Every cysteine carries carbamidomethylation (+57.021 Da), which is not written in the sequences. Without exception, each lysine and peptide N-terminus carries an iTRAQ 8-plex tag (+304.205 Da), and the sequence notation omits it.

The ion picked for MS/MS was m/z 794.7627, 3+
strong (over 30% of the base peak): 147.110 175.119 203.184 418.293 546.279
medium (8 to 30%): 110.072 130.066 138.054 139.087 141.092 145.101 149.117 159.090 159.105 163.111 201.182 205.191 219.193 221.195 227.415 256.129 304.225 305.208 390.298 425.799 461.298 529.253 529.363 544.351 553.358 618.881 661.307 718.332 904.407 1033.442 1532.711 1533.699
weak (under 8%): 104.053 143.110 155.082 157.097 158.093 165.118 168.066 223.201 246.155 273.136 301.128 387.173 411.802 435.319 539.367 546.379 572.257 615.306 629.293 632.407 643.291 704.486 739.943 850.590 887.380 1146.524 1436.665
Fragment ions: 104.053: immonium M; 155.082: int. PG; 158.093: y1-NH3; 159.090: immonium W; 175.119: y1; 246.155: y2; 256.129: int. PGT; 273.136: int. NW-CO; 301.128: int. NW; 390.298: a1; 418.293: b1; 425.799: b2²⁺; 529.253: y4-NH3; 544.351: b5-H2O²⁺; 546.279: y4; 553.358: b5²⁺; 618.881: b6²⁺; 629.293: int. PGTMIE; 661.307: y5; 718.332: y6; 739.943: b8²⁺; 850.590: b2; 887.380: y7-NH3; 904.407: y7; 1033.442: y8; 1146.524: y9; 1532.711: y13
Leading candidate: LKPGTMIEWGN[Deamidated]NWAR
Confidence: almost certain
Also possible: none close
Mods: deamidation on N11 | Elemental formula: C94[13C]14H168N28[15N]2O28S | Cleavages seen: 11 of 14 | Precursor neutral mass: 2381.266 Da | Residues whose order the peaks leave open: P3-T5, N12-W13

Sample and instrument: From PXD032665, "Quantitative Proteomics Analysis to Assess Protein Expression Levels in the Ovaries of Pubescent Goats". Source species: Capra hircus. Sample conditions: strain: Anhui white goat; material: ovary; itraq mix: prepubertal and pubertal ovaries. Digestion: trypsin. Instrument used: Q Exactive HF.